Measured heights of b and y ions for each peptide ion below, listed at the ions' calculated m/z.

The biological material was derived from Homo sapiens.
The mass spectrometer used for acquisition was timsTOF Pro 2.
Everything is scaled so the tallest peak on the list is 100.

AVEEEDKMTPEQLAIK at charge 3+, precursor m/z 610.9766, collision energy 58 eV
260.20 [39] y2
300.16 [50] b3
331.23 [67] y3
399.74 [61] y7 2+
429.20 [63] b4
444.32 [50] y4
558.24 [46] b5
572.38 [73] y5
579.83 [53] y10 2+
673.27 [36] b6
701.42 [61] y6
798.47 [100] y7
801.36 [27] b7
830.91 [68] y14 2+
899.52 [75] y8
932.40 [33] b8
1030.56 [34] y9
1158.66 [16] y10
1273.68 [17] y11

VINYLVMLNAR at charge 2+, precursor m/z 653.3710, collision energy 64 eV
473.28 [86] y4
490.27 [94] b4
603.35 [38] b5
604.32 [86] y5
703.39 [100] y6
816.48 [53] y7
979.54 [48] y8
1093.58 [62] y9

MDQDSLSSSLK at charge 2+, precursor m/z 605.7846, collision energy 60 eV
347.23 [34] y3
434.26 [32] y4
521.29 [100] y5
634.38 [32] y6
721.41 [68] y7
836.44 [14] y8
964.49 [49] y9
1079.52 [53] y10

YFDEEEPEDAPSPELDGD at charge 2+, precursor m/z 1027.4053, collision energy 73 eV
191.07 [100] y2
426.17 [63] b3
555.21 [48] b4
645.27 [26] y6
684.25 [61] b5
813.29 [54] b6
829.36 [52] y8
900.39 [68] y9
910.35 [9] b7
1154.42 [24] b9
1225.45 [45] b10
1241.52 [47] y12
1409.54 [14] b12
1499.60 [9] y14
1635.63 [52] b14